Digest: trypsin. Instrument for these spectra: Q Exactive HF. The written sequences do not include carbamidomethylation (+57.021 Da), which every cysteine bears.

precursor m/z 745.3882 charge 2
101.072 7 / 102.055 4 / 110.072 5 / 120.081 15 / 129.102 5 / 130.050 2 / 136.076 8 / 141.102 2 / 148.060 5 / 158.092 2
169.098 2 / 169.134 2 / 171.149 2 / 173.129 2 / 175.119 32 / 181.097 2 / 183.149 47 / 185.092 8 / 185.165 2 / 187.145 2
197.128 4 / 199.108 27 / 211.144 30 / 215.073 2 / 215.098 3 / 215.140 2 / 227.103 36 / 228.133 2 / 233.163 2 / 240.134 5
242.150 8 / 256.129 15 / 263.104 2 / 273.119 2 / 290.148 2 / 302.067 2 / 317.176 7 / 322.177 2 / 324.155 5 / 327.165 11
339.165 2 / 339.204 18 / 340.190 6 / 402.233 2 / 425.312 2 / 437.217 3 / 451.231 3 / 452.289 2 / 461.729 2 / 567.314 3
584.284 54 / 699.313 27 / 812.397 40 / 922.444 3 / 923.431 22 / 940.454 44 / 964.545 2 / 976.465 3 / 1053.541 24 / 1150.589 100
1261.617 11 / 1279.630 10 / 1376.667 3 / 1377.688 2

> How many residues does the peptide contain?
Length: 12 residues.

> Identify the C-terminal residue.
Arginine, written R.

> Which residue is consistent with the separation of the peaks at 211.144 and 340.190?
The spacing comes out at 129.046. That corresponds to glutamate (E), residue mass 129.043.

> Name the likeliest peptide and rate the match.
IPEPLQLDFFDR, near certain, 99%

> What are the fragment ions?
y1: 175.119
y2: 290.148
y3: 437.217
y4: 584.284
y5: 699.313
y6: 812.397
y7: 940.454
y9: 1150.589
y10: 1279.630
y11: 1376.667
b2: 211.144
b3: 340.190
y1-NH3: 158.092
y2-NH3: 273.119
y7-H2O: 922.444
y7-NH3: 923.431
y7-H2O^2: 461.729
y10-H2O: 1261.617
b3-H2O: 322.177
a2: 183.149
internal PE-CO: 199.108
internal PE: 227.103
internal LQ: 242.150
internal DF: 263.104
internal PEP: 324.155
internal PLQ: 339.204
internal PLQL: 452.289
internal PLQLD: 567.314
imm Q: 101.072
imm E: 102.055
imm F: 120.081

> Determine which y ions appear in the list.
y1, y2, y3, y4, y5, y6, y7, y9, y10 and y11.

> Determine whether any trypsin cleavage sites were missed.
There are none.

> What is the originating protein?
MKIAA0225 protein (Nup205, Q6ZQG1), residues 1254 to 1265.

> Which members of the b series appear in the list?
b2 and b3.